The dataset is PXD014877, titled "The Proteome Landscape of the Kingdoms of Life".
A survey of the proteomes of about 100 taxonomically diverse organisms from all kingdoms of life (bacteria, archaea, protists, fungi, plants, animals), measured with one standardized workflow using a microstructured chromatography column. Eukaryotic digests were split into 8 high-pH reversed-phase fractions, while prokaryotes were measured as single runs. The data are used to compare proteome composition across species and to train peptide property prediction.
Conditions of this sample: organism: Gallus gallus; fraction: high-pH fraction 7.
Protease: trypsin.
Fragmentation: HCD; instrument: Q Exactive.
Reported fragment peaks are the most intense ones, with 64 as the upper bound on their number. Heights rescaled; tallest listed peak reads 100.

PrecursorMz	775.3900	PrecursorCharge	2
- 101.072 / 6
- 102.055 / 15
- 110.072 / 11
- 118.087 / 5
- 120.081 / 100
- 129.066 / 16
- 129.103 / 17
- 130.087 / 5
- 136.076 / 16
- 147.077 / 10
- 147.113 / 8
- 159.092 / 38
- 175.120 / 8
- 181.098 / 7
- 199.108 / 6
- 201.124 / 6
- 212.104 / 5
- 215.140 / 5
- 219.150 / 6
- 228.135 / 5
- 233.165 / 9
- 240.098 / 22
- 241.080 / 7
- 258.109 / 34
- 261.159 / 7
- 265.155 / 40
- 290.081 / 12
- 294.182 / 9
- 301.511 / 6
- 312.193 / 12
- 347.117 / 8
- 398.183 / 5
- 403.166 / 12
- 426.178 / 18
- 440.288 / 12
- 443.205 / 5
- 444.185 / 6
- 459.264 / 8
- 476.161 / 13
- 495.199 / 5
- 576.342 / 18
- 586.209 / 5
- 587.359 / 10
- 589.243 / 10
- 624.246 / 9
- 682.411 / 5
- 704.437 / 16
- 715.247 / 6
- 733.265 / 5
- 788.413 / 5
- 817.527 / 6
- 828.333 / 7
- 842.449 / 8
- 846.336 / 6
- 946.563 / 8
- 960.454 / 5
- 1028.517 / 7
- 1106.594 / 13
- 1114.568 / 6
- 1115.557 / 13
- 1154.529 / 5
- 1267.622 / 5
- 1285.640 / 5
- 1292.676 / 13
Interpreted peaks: y1 +V 118.09, y2 +F 265.16, y5 +PTL 576.34, y6 +K 704.44, y7 +L 817.53, y8 +E 946.56, y9 +C(+57.02) 1106.59, y10 +W 1292.68, b2 +EQ 258.11, b3 +W 444.19, b5 +C(+57.02)E 733.27, b10 1285.64, b2-H2O 240.10, b2-NH3 241.08, b3-H2O 426.18, b4-H2O 586.21, b5-H2O 715.25, b6-H2O 828.33, b9-H2O 1154.53, b10-H2O 1267.62, a1 102.06, internal-PT-H2O 181.10, internal-PT 199.11, internal-TL 215.14, internal-LF-CO 233.17, internal-LF 261.16, internal-C(+57.02)E 290.08, internal-PTL-H2O 294.18, internal-PTL 312.19, internal-WC(+57.02) 347.12, internal-C(+57.02)EL 403.17, internal-LKPT 440.29, internal-PTLF 459.26, internal-WC(+57.02)E 476.16, internal-WC(+57.02)EL 589.24, immonium Q 101.07, immonium F 120.08, immonium W 159.09
Match: EQWC(+57.02)ELKPTLFV [confident]
Mods: carbamidomethylation on C4 | Elemental formula: C72H108N16O20S | Calculated monoisotopic mass: 1548.7647 Da | Mass error: +0.5 ppm | Bonds covered: 8 of 11 | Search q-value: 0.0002 | Protein: Adenosine deaminase like (ADAL, A0A8V1A525) | Residues: 390-401 | Protein's organism: Gallus gallus